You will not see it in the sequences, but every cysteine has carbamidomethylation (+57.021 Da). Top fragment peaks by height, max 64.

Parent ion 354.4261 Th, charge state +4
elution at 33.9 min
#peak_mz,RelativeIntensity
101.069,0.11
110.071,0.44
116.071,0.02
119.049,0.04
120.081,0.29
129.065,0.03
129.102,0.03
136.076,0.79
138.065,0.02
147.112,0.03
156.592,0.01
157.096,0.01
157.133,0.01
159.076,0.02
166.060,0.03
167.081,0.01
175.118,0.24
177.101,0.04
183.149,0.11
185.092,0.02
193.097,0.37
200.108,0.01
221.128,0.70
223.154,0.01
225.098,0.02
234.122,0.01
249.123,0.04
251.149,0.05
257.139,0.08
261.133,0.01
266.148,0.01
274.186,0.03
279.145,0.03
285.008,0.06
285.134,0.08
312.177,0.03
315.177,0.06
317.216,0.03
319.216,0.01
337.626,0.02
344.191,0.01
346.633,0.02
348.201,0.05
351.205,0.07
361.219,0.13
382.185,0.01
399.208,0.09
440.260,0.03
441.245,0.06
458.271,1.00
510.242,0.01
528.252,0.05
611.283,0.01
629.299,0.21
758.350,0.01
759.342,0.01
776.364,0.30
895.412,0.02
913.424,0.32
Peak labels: y1 +R (175.118), y2 +H (312.177), y2++ (156.592), y3 +S (399.208), y3++ (200.108), y4 +E (528.252), y5 +T (629.299), y6 +F (776.364), y7 +H (913.424), b2 +AG (129.065), y3-NH3 (382.185), y4-H2O (510.242), y5-H2O (611.283), y6-H2O (758.350), y6-NH3 (759.342), y7-H2O (895.412), internal FT-CO (221.128), internal IH-CO (223.154), internal SH (225.098), internal FT (249.123), internal IH (251.149), internal HF-CO (257.139), internal HF (285.134), internal PIH (348.201), imm H (110.071), imm F (120.081), imm Y (136.076)
Candidates:
1. AGYPIHFTESHR (confidence 99%)
PTMs: none | Intensity explained: 61% | Backbone bonds with an ion: 8 of 11 | Protein match: Glycine reductase (HMPREF9195_01245, A0AA87NS86) | Location: 183-194 | Residues whose order the peaks leave open: A1-G2, Y3-I5

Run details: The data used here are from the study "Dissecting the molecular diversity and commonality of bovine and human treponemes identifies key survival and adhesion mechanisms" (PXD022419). Sample conditions: material: cell pellet. Cleavage enzyme: trypsin. MS instrument: Q Exactive.